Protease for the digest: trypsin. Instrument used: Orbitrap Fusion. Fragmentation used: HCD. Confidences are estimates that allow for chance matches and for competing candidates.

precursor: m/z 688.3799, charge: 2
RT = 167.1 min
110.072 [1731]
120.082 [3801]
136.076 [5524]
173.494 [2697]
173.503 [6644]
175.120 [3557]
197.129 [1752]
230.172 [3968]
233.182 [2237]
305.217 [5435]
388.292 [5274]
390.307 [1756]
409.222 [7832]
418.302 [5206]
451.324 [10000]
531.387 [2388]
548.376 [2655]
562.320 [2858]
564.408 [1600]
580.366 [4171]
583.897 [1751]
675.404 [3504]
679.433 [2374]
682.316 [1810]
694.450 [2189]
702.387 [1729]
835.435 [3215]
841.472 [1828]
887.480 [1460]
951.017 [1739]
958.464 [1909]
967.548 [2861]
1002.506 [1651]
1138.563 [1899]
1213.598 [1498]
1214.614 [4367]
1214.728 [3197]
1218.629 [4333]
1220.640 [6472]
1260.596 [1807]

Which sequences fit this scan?
[+304.2071]-LLYTGDFSR [confident]

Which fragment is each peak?
175.120: y1 +R
409.222: y3 +FS
682.316: y6 +TGD
958.464: y8 +LY
418.302: b1 +[+304.2071]-L
531.387: b2 +L
694.450: b3 +Y
967.548: b6 +TGD
390.307: a1
120.082: imm. F
136.076: imm. Y
305.217: cleaved tag

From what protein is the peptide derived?
Cleavage and polyadenylation specificity factor subunit 3 (Cpsf3, Q9QXK7), residues 174 to 182.

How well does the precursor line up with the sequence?
Calculation gives m/z 688.3807, hence an error of -1.1 ppm.